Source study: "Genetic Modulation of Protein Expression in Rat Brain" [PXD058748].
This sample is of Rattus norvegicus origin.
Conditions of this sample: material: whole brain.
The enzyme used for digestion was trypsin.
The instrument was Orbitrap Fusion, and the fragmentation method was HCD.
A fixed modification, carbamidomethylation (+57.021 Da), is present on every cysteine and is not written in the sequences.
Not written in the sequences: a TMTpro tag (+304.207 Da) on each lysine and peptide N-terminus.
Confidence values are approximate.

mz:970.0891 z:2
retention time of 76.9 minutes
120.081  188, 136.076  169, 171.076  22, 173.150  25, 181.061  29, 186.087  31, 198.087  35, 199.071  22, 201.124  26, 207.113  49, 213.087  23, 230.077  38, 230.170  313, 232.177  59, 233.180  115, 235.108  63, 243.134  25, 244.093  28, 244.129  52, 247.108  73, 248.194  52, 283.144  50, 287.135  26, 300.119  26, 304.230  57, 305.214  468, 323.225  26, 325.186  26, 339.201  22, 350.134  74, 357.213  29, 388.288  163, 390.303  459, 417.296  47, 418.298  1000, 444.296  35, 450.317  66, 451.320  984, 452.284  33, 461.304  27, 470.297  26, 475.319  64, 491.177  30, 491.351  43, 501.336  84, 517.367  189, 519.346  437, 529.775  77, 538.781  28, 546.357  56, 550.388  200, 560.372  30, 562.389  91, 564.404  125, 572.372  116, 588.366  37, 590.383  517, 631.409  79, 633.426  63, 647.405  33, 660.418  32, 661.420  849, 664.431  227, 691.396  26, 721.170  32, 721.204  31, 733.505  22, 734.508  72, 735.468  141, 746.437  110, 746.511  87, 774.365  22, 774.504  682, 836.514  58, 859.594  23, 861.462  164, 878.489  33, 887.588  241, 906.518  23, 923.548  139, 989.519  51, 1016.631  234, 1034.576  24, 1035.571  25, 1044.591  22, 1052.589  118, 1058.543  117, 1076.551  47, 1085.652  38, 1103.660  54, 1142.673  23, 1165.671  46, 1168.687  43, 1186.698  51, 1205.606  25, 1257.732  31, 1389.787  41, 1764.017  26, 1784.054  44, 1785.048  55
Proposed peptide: LTAALLESTANVK 99%
Modifications: only the fixed ones | Molecular formula: C74[13C]14H153N17[15N]4O26 | Calculated monoisotopic mass: 1938.1647 Da | Intensity explained: 68% | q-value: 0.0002 | Organism: Rattus norvegicus | Order taken from the database: none
Peak labels:
* 186.09 = internal AN
* 243.13 = internal LE
* 244.13 = internal TAA
* 287.14 = internal TAN
* 305.21 = intact tag
* 357.21 = internal TAAL
* 390.30 = a1
* 418.30 = b1
* 451.32 = y1
* 491.35 = a2
* 501.34 = b2-H2O
* 519.35 = b2
* 550.39 = y2
* 562.39 = a3
* 572.37 = b3-H2O
* 590.38 = b3
* 633.43 = a4
* 647.41 = y3-NH3
* 661.42 = b4
* 664.43 = y3
* 735.47 = y4
* 746.51 = a5
* 774.50 = b5
* 836.51 = y5
* 859.59 = a6
* 887.59 = b6
* 906.52 = y6-NH3
* 923.55 = y6
* 1016.63 = b7
* 1034.58 = y7-H2O
* 1035.57 = y7-NH3
* 1052.59 = y7
* 1085.65 = b8-H2O
* 1103.66 = b8
* 1165.67 = y8
* 1186.70 = b9-H2O
* 1257.73 = b10-H2O
* 1389.79 = b11